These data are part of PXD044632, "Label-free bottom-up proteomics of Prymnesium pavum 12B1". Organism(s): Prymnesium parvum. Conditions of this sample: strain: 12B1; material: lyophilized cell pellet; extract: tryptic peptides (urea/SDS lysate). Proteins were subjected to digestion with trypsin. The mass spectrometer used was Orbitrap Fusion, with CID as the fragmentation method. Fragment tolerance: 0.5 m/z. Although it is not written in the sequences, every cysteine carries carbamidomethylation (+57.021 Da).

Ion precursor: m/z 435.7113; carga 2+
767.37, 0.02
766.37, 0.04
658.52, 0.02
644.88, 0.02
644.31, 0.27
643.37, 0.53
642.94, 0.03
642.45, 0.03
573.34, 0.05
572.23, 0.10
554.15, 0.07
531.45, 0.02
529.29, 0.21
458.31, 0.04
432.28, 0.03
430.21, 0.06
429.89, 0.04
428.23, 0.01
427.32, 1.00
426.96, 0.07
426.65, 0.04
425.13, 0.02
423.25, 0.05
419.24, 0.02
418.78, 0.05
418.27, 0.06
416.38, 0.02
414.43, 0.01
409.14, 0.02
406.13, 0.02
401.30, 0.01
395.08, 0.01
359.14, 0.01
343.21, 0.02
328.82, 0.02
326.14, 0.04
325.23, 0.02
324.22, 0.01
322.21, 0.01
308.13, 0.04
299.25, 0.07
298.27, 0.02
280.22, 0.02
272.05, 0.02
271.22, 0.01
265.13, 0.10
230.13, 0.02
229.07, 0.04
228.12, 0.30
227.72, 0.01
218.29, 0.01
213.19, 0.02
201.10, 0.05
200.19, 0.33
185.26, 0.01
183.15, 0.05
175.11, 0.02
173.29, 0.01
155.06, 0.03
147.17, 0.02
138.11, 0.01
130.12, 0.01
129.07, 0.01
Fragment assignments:
147.17,y1
572.23,y4
643.37,y5
228.12,b2
299.25,b3
200.19,a2
573.34,y4 isotope
644.31,y5 isotope
Peptide: NLAYMMK
Probability: 85%
Lower-ranked matches: anything else - 15%
PTMs: none
Chemical formula: C38H63N9O10S2
Precursor error: -6.8 ppm
Explained intensity: 38%
Species: Prymnesium parvum
Observed mass: 869.408 Da